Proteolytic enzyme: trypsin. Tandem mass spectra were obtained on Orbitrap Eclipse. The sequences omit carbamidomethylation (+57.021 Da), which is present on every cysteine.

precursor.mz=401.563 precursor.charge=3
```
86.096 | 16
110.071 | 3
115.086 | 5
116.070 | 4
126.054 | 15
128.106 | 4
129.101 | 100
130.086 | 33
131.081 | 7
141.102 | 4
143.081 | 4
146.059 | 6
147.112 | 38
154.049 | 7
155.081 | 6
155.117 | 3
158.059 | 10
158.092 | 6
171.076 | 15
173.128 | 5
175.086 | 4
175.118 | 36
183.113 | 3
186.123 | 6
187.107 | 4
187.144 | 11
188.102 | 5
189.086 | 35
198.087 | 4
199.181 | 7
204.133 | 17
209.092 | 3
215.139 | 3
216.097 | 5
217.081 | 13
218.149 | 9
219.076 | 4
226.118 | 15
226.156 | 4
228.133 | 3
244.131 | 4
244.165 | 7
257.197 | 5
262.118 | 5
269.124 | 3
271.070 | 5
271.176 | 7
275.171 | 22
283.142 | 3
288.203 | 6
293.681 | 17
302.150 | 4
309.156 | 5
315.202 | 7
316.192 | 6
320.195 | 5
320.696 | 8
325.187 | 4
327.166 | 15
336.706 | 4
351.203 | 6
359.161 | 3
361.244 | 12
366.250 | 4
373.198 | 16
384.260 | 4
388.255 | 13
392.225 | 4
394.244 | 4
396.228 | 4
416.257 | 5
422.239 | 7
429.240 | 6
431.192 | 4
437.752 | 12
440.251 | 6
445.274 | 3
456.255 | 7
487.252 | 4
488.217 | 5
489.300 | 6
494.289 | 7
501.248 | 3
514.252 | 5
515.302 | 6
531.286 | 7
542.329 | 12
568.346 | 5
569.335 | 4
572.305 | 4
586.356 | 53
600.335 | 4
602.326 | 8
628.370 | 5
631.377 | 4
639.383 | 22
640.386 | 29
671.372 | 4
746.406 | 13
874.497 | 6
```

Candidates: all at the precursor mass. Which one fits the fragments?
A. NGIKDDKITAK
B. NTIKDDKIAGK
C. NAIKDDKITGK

NTIKDDKIAGK (B). The b and y ion matches total 2 for A, 12 for B and 2 for C.

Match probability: 99%
What each peak is: 86.096 = imm. L/I, 129.101 = y1-H2O, 130.086 = y1-NH3, 147.112 = y1, 186.123 = y2-H2O, 187.107 = y2-NH3, 188.102 = a2, 198.087 = b2-H2O, 204.133 = y2, 216.097 = b2, 275.171 = y3, 316.192 = y6^2, 388.255 = y4, 429.240 = y8-NH3^2, 437.752 = y8^2, 440.251 = b4-NH3, 487.252 = internal KDDK, 494.289 = y9^2, 572.305 = b5, 631.377 = y6, 746.406 = y7, 874.497 = y8